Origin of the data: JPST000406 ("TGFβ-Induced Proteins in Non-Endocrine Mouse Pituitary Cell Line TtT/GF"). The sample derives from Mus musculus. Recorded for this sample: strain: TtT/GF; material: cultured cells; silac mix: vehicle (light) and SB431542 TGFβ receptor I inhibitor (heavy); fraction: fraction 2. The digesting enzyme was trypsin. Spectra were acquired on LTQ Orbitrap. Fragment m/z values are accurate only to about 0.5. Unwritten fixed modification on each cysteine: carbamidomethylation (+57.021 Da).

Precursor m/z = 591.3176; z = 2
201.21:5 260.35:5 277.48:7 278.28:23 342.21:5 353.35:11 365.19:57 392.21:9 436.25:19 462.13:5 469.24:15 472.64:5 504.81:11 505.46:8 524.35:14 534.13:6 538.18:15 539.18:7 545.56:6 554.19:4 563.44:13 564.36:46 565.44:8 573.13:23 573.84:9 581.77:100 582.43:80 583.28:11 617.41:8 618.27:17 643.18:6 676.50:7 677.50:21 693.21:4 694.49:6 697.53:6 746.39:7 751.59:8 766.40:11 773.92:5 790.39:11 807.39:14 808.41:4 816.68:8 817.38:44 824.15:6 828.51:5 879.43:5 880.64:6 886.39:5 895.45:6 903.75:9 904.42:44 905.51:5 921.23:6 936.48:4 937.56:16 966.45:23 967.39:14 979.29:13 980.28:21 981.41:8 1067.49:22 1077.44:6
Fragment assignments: 278.28: y2 | 365.19: y3 | 392.21: b3 | 436.25: y4 | 469.24: y8++ | 564.36: y5 | 565.44: y5 13C | 582.43: p-H2O++ | 618.27: b5 | 677.50: y6 | 746.39: b6 | 790.39: y7 | 817.38: b7 | 886.39: b8-H2O | 904.42: b8 | 905.51: b8 13C | 937.56: y8
Shortlist:
  DEFLIQASPR[+6.0201] (prob. 0.99)
Modified residues: a heavy SILAC label on R10; Error: +1.9 ppm; Explained intensity: 45%; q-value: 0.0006; Protein match: Ras-related protein Rab-7a (Rab7a, P51150); Protein positions: 104-113; Species: Mus musculus; Neutral mass: 1180.621 Da